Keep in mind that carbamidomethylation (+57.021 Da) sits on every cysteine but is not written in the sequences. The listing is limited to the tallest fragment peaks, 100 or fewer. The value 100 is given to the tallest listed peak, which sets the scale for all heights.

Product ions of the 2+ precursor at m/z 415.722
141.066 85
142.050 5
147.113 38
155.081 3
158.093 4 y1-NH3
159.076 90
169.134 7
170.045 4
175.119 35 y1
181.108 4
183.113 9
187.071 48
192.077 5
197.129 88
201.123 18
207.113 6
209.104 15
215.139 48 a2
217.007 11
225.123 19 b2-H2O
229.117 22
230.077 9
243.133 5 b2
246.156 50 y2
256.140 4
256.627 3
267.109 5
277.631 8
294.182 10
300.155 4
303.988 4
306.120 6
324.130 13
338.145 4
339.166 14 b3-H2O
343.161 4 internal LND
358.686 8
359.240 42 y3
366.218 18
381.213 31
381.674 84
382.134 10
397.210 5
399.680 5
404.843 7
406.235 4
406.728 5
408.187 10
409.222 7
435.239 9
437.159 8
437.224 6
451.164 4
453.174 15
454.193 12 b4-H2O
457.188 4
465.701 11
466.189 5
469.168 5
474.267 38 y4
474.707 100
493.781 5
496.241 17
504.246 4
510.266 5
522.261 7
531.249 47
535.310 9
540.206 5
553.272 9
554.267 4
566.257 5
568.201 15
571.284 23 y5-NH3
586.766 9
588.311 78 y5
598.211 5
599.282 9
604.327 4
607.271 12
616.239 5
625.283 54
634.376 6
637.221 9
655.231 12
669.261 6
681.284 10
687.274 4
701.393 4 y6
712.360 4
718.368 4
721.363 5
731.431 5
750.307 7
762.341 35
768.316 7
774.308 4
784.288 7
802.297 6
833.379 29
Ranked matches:
  ELNDLAR | 0.99
Modified residues: none
Molecular formula: C34H59N11O13
Intensity explained: 23%
Bonds covered: 6 of 6
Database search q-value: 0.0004
Protein: Ubiquitin-conjugating enzyme E2 D2 (UBE2D2, Q1RMX2)
Residues: 9-15
Taxon: Bos taurus
Further peaks fit a co-eluting peptide: GEIDAHEDSFK/3 at m/z 416.52, with y1 147.113; b2 187.071; y2 294.182; b3 300.155; y3 381.213; y4 496.241; y5 625.283; y6 762.341; y7 833.379

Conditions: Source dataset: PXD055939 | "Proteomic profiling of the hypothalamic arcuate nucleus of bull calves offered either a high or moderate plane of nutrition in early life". The sample was taken from Bos taurus. Sample conditions: material: hypothalamic arcuate nucleus. Proteins were cut into peptides with trypsin. MS instrument: Q Exactive HF | fragmentation: HCD.